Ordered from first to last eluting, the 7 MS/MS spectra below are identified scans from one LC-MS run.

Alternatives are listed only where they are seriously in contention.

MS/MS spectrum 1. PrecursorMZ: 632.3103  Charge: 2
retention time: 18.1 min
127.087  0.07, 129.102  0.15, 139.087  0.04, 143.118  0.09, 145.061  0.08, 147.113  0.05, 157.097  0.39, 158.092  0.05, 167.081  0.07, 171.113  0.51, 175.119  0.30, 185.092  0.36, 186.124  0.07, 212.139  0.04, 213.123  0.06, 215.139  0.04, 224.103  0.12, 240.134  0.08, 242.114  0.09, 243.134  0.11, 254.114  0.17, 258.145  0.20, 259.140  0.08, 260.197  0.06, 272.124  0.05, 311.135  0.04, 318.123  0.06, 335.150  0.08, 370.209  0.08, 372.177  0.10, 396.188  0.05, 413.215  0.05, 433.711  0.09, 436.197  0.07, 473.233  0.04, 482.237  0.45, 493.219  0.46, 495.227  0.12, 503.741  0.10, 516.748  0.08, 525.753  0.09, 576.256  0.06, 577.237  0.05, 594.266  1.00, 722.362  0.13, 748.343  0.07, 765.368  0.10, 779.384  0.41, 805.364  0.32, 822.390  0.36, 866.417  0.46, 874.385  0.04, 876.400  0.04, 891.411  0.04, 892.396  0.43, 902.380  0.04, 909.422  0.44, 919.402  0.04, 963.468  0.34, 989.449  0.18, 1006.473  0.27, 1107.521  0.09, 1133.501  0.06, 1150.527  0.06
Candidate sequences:
- LGSPSGK[Carbamyl]TGTC[Carbamidomethyl]R, almost certain
Explained intensity: 67%; Order taken from the database: none
Peak annotations: {"594.266": "y5", "171.113": "b2", "493.219": "y4", "909.422": "y8", "892.396": "y8-NH3", "157.097": "internal-SP-CO", "822.390": "y7", "185.092": "internal-SP", "805.364": "y7-NH3", "175.119": "y1", "1006.473": "y9", "258.145": "b3", "989.449": "y9-NH3", "254.114": "internal-SPS-H2O", "495.227": "y9-NH3++", "224.103": "internal-GSP-H2O", "765.368": "y6", "503.741": "y9++", "143.118": "a2", "242.114": "internal-GSP", "240.134": "b3-H2O", "335.150": "y2", "145.061": "internal-GS", "167.081": "internal-SP-H2O", "436.197": "y3", "748.343": "y6-NH3", "1150.527": "y11", "318.123": "y2-NH3", "576.256": "y5-H2O", "1133.501": "y11-NH3", "158.092": "y1-NH3", "272.124": "internal-SPS", "413.215": "internal-PSGK[Carbamyl]", "577.237": "y5-NH3", "891.411": "y8-H2O"}

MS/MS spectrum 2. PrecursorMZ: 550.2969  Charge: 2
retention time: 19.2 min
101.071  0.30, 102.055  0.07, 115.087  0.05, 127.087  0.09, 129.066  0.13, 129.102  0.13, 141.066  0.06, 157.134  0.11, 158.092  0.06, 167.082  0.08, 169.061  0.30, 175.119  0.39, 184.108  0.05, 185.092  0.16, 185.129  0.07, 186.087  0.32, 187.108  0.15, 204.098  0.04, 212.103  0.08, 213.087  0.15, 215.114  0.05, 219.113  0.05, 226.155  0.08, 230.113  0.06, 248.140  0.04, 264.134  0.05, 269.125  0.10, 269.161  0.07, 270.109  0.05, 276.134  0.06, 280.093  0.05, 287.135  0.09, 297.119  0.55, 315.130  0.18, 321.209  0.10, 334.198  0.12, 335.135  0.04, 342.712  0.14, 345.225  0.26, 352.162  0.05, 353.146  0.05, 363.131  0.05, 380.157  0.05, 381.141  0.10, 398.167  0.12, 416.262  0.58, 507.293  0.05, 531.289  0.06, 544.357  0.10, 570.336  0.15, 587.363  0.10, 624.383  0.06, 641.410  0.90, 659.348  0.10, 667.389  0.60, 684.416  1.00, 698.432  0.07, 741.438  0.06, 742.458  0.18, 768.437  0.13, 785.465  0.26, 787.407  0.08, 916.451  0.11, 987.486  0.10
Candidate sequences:
- EGQTPK[Carbamyl]AGLR, almost certain
Explained intensity: 60%; Order taken from the database: E1-Q3, G8-L9
Peak annotations: {"684.416": "y6", "667.389": "y6-NH3", "416.262": "y4", "297.119": "b3-H2O", "175.119": "y1", "186.087": "internal-GQ", "101.071": "imm Q", "169.061": "b2-H2O", "345.225": "y3", "785.465": "y7", "315.130": "b3", "570.336": "y5-NH3", "342.712": "y6++", "768.437": "y7-NH3", "129.066": "internal-AG", "398.167": "b4-H2O", "334.198": "y6-NH3++", "587.363": "y5", "287.135": "a3", "212.103": "internal-QT-H2O", "102.055": "a1", "269.161": "internal-PK[Carbamyl]", "158.092": "y1-NH3", "230.113": "internal-QT"}

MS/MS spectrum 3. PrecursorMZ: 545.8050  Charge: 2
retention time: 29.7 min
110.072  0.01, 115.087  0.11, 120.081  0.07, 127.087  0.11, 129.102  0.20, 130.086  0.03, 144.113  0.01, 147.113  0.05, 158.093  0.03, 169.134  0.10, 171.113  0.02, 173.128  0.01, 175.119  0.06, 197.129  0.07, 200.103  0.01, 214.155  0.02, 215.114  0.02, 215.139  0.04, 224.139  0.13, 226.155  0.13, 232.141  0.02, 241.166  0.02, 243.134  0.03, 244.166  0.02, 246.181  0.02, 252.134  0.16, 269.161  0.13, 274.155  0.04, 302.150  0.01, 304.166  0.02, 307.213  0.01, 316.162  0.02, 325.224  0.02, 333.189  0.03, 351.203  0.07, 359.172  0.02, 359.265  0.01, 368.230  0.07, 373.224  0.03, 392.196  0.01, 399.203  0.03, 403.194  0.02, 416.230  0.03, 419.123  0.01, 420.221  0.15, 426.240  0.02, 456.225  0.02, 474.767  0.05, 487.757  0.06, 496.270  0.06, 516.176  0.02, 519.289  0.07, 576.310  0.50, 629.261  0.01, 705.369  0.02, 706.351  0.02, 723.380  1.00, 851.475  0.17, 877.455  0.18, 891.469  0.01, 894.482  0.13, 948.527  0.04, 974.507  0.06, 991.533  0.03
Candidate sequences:
- [Carbamyl]-VPKFGVSTGR, almost certain
Explained intensity: 59%; Order taken from the database: none
Peak annotations: {"723.380": "y7", "576.310": "y6", "851.475": "y8", "420.221": "y4", "226.155": "internal-PK", "115.087": "a1", "368.230": "b3", "351.203": "b3-NH3", "120.081": "imm F", "519.289": "y5", "175.119": "y1", "474.767": "y9++", "948.527": "y9", "373.224": "internal-PKF", "333.189": "y3", "158.093": "y1-NH3", "426.240": "y8++", "403.194": "y4-NH3", "232.141": "y2", "705.369": "y7-H2O", "706.351": "y7-NH3", "316.162": "y3-NH3", "215.114": "y2-NH3", "304.166": "internal-FGV"}

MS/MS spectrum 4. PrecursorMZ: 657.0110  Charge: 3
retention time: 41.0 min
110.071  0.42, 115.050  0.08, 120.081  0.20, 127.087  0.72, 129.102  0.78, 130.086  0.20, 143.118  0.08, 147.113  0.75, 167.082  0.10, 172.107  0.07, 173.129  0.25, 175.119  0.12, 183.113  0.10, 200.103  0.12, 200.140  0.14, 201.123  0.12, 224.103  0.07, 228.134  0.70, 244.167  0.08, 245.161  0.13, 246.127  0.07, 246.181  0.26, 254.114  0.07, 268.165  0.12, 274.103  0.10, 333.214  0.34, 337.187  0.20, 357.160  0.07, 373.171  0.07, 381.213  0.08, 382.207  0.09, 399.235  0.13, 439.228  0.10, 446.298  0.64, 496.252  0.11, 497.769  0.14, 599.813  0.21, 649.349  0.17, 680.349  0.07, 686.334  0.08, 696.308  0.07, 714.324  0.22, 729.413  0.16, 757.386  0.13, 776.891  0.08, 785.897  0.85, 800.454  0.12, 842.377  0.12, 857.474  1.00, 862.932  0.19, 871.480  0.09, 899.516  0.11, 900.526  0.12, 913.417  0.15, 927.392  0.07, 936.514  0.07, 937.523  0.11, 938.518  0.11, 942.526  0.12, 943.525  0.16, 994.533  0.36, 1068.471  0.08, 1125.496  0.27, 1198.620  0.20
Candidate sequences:
- [Carbamyl]-GGLKGSEVGFHGAAPDISVK, highly likely
- GGLK[Carbamyl]GSEVGFHGAAPDISVK, less likely
The fragments leave the site open.
Explained intensity: 61%; Order taken from the database: G1-K4, S6-E7, G9-F10, A14-D16
Peak annotations (top candidate): {"857.474": "y9", "785.897": "y16++", "129.102": "y1-H2O", "147.113": "y1", "446.298": "y4", "110.071": "imm H", "994.533": "y10", "333.214": "y3", "246.181": "y2", "173.129": "internal-IS-CO", "599.813": "y12++", "130.086": "y1-NH3", "1198.620": "y12", "120.081": "imm F", "649.349": "y13++", "729.413": "y7", "497.769": "y10++", "399.235": "b4", "757.386": "y15++", "800.454": "y8", "200.103": "internal-GAA", "201.123": "internal-IS", "274.103": "internal-GSE", "439.228": "b5-NH3", "183.113": "internal-IS-H2O", "382.207": "b4-NH3", "776.891": "y16-H2O++", "373.171": "internal-GSEV"}

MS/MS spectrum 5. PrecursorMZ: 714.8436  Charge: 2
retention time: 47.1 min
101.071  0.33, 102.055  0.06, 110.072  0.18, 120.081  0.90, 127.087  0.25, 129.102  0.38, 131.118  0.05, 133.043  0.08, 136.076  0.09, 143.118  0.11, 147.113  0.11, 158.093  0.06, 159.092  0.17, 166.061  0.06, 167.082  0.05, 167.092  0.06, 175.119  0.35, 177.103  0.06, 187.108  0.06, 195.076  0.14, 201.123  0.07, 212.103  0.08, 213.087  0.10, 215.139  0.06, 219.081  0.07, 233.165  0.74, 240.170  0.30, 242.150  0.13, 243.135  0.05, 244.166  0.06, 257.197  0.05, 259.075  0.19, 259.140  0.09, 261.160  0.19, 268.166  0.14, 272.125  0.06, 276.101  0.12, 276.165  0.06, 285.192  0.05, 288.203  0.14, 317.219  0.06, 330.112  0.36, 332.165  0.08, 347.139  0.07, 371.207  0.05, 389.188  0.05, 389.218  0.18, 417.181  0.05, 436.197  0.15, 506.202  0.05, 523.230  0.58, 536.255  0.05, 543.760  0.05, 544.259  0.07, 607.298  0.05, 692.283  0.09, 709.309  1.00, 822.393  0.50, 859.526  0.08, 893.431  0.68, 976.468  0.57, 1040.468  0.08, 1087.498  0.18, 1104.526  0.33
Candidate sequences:
- FLQM[Oxidation]ALWSC[Carbamidomethyl]TR, almost certain
Explained intensity: 67%; Order taken from the database: F1-L2
Peak annotations: {"709.309": "y5", "120.081": "imm F", "233.165": "a2", "893.431": "y7", "523.230": "y4", "976.468": "b8-NH3", "822.393": "y6", "175.119": "y1", "1104.526": "y9-CH4SO", "101.071": "imm Q", "261.160": "b2", "389.218": "b3", "159.092": "imm W", "436.197": "y3", "242.150": "internal-LQ", "276.101": "internal-QM[Oxidation]", "692.283": "y5-NH3", "259.140": "y2-NH3", "1040.468": "y8", "133.043": "imm C(cam)", "332.165": "internal-M[Oxidation]AL", "347.139": "internal-QM[Oxidation]A", "219.081": "internal-M[Oxidation]A", "276.165": "y2", "158.093": "y1-NH3", "389.188": "internal-LQM[Oxidation]", "371.207": "b3-H2O", "506.202": "y4-NH3", "536.255": "b4"}

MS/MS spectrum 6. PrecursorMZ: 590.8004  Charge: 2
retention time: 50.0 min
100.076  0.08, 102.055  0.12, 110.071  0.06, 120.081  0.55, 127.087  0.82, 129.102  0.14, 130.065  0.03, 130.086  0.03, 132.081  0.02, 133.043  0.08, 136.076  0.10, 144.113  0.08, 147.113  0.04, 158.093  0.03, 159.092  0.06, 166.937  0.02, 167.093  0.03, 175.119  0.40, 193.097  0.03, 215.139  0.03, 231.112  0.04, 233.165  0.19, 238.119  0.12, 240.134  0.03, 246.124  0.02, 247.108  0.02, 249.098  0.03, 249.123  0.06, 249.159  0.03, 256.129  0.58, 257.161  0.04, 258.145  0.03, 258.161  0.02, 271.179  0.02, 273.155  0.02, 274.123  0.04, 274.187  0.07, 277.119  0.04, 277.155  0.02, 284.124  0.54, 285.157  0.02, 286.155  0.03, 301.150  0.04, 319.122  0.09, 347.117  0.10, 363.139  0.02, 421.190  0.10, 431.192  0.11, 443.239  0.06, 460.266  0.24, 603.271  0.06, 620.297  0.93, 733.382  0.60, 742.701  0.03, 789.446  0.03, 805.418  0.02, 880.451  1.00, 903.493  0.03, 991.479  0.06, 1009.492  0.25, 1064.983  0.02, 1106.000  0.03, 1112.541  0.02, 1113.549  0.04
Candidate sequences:
- [Carbamyl]-KEFIC[Carbamidomethyl]WVR, almost certain
Explained intensity: 67%; Order taken from the database: none
Peak annotations: {"880.451": "y6", "620.297": "y4", "733.382": "y5", "120.081": "imm F", "284.124": "b2-NH3", "175.119": "y1", "1009.492": "y7", "460.266": "y3", "102.055": "imm E", "431.192": "b3-NH3", "347.117": "internal-C[Carbamidomethyl]W", "421.190": "internal-FIC[Carbamidomethyl]", "319.122": "internal-C[Carbamidomethyl]W-CO", "133.043": "imm C(cam)", "144.113": "a1", "274.187": "y2", "159.092": "imm W", "603.271": "y4-NH3", "443.239": "y3-NH3", "991.479": "y7-H2O", "249.123": "internal-EF-CO", "274.123": "internal-IC[Carbamidomethyl]", "277.119": "internal-EF", "257.161": "y2-NH3", "301.150": "b2", "286.155": "internal-WV", "158.093": "y1-NH3", "258.161": "internal-WV-CO", "273.155": "a2"}

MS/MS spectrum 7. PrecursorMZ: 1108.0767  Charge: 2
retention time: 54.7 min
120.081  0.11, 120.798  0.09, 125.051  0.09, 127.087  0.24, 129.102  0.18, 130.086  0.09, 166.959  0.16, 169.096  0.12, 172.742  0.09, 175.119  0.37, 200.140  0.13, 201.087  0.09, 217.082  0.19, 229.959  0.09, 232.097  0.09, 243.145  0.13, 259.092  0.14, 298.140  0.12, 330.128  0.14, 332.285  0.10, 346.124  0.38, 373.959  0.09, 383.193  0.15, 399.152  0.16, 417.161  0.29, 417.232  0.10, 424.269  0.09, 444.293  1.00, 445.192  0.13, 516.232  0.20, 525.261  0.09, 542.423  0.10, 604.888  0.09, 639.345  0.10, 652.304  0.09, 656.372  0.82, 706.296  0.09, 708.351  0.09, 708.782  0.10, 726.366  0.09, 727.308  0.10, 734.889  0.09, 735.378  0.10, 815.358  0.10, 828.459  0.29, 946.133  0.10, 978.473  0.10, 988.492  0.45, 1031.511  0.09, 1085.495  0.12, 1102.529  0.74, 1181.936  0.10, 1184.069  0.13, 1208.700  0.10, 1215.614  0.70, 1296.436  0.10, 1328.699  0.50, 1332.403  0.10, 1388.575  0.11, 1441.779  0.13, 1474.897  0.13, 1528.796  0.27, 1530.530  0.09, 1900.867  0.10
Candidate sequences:
- VSEEAK[Carbamyl]SILLNC[Carbamidomethyl]ATPDAVVR, almost certain
Explained intensity: 62%; Order taken from the database: V1-E4, K6-S7, A13-T14, P15-D16, A17-V19
Peak annotations: {"444.293": "y4", "656.372": "y6", "1102.529": "y10", "1215.614": "y11", "1328.699": "y12", "988.492": "y9", "346.124": "internal-SEE", "175.119": "y1", "417.161": "internal-SEEA", "828.459": "y8", "516.232": "b5", "217.082": "internal-SE", "383.193": "internal-PDAV", "259.092": "internal-EE", "330.128": "internal-EEA", "1441.779": "y13", "445.192": "b4", "243.145": "internal-AK[Carbamyl]", "169.096": "b2-H2O", "1085.495": "y10-NH3", "298.140": "b3-H2O", "639.345": "y6-NH3", "201.087": "internal-EA"}

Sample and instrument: The sample was obtained from Homo sapiens. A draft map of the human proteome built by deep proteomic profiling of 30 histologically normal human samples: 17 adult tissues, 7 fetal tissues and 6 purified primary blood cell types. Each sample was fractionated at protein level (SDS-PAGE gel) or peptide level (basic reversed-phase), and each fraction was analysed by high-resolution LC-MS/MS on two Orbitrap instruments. Digestion protease: trypsin. Fragmentation = HCD.